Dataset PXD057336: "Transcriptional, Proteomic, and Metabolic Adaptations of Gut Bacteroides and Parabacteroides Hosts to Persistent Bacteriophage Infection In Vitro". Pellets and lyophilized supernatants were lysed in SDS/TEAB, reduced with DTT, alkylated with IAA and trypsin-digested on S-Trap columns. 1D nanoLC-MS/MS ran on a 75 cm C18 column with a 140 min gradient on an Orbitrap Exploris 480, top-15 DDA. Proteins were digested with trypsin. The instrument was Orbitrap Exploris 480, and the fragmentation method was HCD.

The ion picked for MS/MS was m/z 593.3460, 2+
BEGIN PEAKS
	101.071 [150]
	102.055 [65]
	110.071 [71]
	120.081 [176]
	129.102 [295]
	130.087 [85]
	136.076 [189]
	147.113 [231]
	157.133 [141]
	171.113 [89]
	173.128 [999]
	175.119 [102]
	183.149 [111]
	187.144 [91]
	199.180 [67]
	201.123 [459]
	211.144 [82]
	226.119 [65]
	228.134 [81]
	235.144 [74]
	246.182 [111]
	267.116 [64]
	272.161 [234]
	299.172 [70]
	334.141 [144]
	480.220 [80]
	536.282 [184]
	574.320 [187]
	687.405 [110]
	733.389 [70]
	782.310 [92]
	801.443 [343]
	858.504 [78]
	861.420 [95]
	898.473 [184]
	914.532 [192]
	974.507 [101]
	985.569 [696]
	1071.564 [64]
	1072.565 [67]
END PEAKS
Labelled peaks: 147.113 (y1 +K); 574.320 (y5); 687.405 (y6 +L); 801.443 (y7 +N); 914.532 (y8 +L); 985.569 (y9 +A); 201.123 (b2 +TV); 272.161 (b3 +A); 129.102 (y1-H2O); 130.087 (y1-NH3); 173.128 (a2); 171.113 (VA internal); 228.134 (LN internal); 299.172 (ALN internal); 101.071 (immonium Q); 102.055 (immonium E)
Likeliest peptide: TVALNLGQLEK (prob. 99%)
Cleavages seen: 6 of 10
From protein: Glutamine--fructose-6-phosphate aminotransferase [isomerizing] (glmS, A0A6N2UIN5)
Species: Bacteroides intestinalis
Precursor neutral mass: 1184.677 Da
Residues the ladder does not order: T1-V2, G7-E10